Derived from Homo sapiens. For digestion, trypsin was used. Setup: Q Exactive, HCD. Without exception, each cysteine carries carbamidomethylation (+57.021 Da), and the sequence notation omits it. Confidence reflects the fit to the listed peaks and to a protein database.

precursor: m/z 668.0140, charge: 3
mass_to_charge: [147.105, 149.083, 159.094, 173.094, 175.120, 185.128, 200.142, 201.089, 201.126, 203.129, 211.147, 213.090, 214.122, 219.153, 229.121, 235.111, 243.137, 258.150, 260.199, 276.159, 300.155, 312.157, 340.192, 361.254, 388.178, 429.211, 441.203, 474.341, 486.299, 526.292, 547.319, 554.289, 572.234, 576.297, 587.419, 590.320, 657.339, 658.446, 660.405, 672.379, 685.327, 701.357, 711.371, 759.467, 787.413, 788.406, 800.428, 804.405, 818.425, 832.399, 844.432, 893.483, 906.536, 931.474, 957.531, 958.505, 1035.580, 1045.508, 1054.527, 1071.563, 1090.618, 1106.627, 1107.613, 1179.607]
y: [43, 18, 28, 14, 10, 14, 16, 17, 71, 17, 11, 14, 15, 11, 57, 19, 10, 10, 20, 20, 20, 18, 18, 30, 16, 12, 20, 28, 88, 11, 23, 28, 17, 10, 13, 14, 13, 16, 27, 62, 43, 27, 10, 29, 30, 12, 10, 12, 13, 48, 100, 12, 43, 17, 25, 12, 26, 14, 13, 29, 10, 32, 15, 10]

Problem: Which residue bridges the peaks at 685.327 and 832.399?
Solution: The difference is 147.072, which corresponds to phenylalanine (F), residue mass 147.068.

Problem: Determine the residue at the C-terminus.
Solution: K, that is, lysine.

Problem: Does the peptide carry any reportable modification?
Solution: No modification to report.

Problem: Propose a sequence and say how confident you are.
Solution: MPDVELFVNLGDWPLEK
Reliability: 99%

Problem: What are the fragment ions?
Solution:
159.094: W immonium
258.150: y2-H2O
276.159: y2
312.157: internal-PDV
340.192: internal-PLE
441.203: internal-PDVE
486.299: y4
554.289: internal-PDVEL
657.339: a6
672.379: y5
685.327: b6
701.357: internal-PDVELF
787.413: y6
804.405: a7
832.399: b7
844.432: y7
931.474: b8
1045.508: b9
1054.527: y9-NH3
1071.563: y9